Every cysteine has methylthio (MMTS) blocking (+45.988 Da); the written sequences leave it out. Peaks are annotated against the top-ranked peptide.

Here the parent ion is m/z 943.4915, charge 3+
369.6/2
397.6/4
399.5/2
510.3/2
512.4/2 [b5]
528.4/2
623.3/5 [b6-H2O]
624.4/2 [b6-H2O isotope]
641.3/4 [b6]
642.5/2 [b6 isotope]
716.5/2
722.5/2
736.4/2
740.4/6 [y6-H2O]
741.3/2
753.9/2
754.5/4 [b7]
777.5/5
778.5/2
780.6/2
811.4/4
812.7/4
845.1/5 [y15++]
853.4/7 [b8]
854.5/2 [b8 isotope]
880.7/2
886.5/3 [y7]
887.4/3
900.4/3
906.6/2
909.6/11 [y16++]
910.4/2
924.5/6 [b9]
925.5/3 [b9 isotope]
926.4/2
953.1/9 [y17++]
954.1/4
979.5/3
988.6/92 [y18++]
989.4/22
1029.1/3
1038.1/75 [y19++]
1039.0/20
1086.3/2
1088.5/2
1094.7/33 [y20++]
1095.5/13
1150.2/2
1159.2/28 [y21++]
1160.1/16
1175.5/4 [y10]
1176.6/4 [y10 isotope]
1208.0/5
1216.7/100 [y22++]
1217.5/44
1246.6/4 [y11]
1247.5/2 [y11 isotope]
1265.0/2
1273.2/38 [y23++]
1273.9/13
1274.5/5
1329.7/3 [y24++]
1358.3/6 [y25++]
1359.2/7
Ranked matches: {"IGLIDELVASEEEALASSDKFFGLFK": "99%"}
Mods: none
Elemental formula: C130H202N28O42
Calculated monoisotopic mass: 2827.4531 Da
Cleavages seen: 14 of 25
Source protein: Enoyl-CoA delta isomerase 1, mitochondrial (BEMITA_LOCUS7082, A0A9P0AA67)
Location: 199-224
Taxon: Bemisia tabaci
Observed mass: 2827.453 Da

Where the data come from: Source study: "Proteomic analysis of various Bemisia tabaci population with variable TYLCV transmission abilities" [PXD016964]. Sample: Bemisia tabaci. Recorded for this sample: material: whole adult insects; medium: cotton seedlings. The peptides come from proteins digested with trypsin. The experiment used LTQ Orbitrap Velos as its mass spectrometer. Expect fragment mass errors of up to 0.5 m/z.